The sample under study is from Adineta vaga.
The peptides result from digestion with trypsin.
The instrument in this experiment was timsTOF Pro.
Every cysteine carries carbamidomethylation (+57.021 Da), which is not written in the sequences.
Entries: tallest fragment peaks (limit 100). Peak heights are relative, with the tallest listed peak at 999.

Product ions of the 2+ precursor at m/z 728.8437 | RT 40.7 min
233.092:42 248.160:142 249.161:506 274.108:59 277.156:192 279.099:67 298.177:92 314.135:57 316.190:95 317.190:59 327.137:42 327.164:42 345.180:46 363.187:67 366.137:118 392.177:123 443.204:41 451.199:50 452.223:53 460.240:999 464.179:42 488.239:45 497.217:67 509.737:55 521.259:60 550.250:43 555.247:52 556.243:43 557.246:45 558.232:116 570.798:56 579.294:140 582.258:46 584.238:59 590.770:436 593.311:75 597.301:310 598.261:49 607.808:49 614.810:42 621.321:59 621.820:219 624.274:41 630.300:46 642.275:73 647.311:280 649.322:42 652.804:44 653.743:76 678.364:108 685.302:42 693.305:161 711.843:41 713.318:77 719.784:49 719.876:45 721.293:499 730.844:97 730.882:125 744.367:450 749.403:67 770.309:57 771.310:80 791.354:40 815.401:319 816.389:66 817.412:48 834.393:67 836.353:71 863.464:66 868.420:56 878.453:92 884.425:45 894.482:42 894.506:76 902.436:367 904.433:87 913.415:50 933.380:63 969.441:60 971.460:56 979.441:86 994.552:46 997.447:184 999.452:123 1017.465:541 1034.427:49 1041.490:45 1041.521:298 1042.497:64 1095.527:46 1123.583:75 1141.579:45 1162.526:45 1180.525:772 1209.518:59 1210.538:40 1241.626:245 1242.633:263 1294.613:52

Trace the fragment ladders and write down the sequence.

The precursor at m/z 728.8437, charge 2+, has a neutral mass of 1455.673 Da.

y series, read from the C-terminus, beginning at water plus a proton (19.018):
y2 248.160: +229.142 = a gap consistent with K + T
y3 363.187: +115.027 = D
y4 460.240: +97.053 = P
y5 597.301: +137.061 = H
y6 744.367: +147.066 = F
y7 815.401: +71.034 = A
y8 902.436: +87.035 = S
y9 1017.465: +115.029 = D
y10 1180.525: +163.060 = Y
Difference between MH+ and the last y ion: 276.16 = a gap consistent with L/I + Y

From the N-terminus, the b series, with one proton (1.007) as its origin:
b2 277.156: +276.149 = a gap consistent with L/I + Y
b4 555.247: +278.091 = a gap consistent with D + Y, or F + M, or M + M(+15.99)
b5 642.275: +87.028 = S
b6 713.318: +71.043 = A
b8 997.447: +284.129 = a gap consistent with F + H
b10 1209.518: +212.071 = a gap consistent with D + P
From the end of the b ladder to the whole peptide (MH+, less water): 229.15 = a gap consistent with K + T

Sequence with mass gaps: <276.149>YDSAFHPD<229.142>.

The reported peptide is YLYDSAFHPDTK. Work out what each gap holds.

Gap 276.149 -> YL (276.147)
Gap 229.142 -> TK (229.143)
The whole peptide comes to 1455.667 Da, against 1455.673 measured.

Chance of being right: 0.99
Matched peaks: 460.240 y4; 1180.525 y10; 1017.465 y9; 249.161 a2; 744.367 y6; 590.770 y10²⁺; 902.436 y8; 815.401 y7; 597.301 y5; 647.311 y11²⁺; 277.156 b2; 997.447 b8; 248.160 y2; 579.294 y5-H2O; 999.452 y9-H2O; 979.441 b8-H2O; 713.318 b6; 642.275 b5; 279.099 YD internal; 497.217 FHPD internal; 363.187 y3; 969.441 a8; 1209.518 b10; 314.135 PDT internal; 555.247 b4; 345.180 y3-H2O; 582.258 y10-NH3²⁺; 1162.526 y10-H2O; 884.425 y8-H2O; 443.204 y8-NH3²⁺; 624.274 b5-H2O